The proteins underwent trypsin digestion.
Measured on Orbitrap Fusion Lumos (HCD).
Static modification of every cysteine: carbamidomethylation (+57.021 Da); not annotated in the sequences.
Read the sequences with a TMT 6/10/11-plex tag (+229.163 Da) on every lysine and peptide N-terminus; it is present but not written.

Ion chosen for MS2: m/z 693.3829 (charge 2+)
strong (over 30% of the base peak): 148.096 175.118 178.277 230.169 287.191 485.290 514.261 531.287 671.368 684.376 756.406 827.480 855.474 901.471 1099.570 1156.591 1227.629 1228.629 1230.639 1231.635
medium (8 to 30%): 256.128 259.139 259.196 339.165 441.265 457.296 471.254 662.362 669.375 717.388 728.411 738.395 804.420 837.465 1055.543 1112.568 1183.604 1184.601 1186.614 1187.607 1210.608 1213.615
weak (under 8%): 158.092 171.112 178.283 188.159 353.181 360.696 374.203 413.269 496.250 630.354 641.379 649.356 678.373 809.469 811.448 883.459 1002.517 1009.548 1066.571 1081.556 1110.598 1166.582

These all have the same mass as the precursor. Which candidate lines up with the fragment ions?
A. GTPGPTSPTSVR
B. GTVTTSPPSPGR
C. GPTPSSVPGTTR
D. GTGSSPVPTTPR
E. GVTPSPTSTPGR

Choice C (GPTPSSVPGTTR). Compare the matched b and y ions: 7 for A, 3 for B, 15 for C, 4 for D and 3 for E.

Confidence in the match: near certain, 99%
What each peak is: 158.092: y(1)-NH3; 175.118: y(1); 230.169: intact tag; 256.128: internal PGT; 259.139: y(2)-NH3; 259.196: a(1); 287.191: b(1); 457.296: a(3); 485.290: b(3); 514.261: y(5)-NH3; 531.287: y(5); 630.354: y(6); 641.379: a(5); 669.375: b(5); 684.376: precursor-H2O^2+; 717.388: y(7); 728.411: a(6); 738.395: b(6)-H2O; 756.406: b(6); 804.420: y(8); 827.480: a(7); 837.465: b(7)-H2O; 855.474: b(7); 883.459: y(9)-H2O; 901.471: y(9); 1002.517: y(10); 1009.548: b(9); 1081.556: y(11)-H2O; 1099.570: y(11); 1110.598: b(10)